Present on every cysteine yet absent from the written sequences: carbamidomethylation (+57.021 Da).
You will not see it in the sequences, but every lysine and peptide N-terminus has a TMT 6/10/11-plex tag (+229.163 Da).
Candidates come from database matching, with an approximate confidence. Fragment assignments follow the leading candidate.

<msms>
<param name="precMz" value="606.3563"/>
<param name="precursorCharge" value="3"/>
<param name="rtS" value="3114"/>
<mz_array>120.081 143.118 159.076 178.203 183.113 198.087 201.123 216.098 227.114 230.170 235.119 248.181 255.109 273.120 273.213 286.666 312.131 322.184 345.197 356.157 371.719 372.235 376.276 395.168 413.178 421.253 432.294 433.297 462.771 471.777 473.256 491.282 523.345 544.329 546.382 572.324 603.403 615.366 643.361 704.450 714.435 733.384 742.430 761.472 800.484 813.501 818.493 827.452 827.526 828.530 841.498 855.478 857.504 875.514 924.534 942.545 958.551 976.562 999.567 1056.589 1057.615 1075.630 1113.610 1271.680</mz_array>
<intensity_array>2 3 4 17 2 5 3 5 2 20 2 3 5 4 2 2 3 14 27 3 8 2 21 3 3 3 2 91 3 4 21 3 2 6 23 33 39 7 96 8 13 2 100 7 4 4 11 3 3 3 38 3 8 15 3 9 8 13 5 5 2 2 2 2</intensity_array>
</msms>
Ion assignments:
mz,ion
376.276,y1+ +K
433.297,y2+ +G
546.382,y3+ +I
603.403,y4+ +G
704.450,y5+ +T
761.472,y6+ +G
818.493,y7+ +G
875.514,y8+ +G
976.562,y9+ +T
1075.630,y10+ +V
345.197,b1+ +N[Deamidated]
473.256,b2+ +Q
572.324,b3+ +V
643.361,b4+ +A
742.430,b5+ +V
841.498,b6+ +V
942.545,b7+ +T
999.567,b8+ +G
1056.589,b9+ +G
1113.610,b10+ +G
1271.680,b12+ +TG
372.235,y6-H2O++
800.484,y7-H2O+
857.504,y8-H2O+
958.551,y9-H2O+
1057.615,y10-H2O+
924.534,b7-H2O+
544.329,a3+
615.366,a4+
714.435,a5+
813.501,a6+
159.076,TG internal
183.113,VT-H2O internal
198.087,TGG-H2O internal
201.123,VT internal
216.098,TGG internal
273.120,TGGG internal
230.170,cleaved tag
Top hit: N[Deamidated]QVAVVTGGGTGIGK
Posterior probability: 99%
Alternatives: none in contention
Calculated monoisotopic mass: 1816.0460 Da | Mass error: +0.6 ppm | Intensity explained: 87% | Bonds covered: 14 of 14 | Protein: Peroxisomal trans-2-enoyl-CoA reductase (Pecr, Q99MZ7) | Location: 18-32 | Species: Mus musculus

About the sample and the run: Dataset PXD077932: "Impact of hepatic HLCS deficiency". Sample origin: Mus musculus. Sample details: run type: fraction series; material: liver; genotype: Hlcs floxed; time: 24 h fasted; tmt mix: eGFP-injected control and iCre-injected Hlcs liver knockout; fraction: 3. The proteins underwent trypsin digestion. The fragmentation method was HCD, and the measurements were made on Orbitrap Fusion Lumos.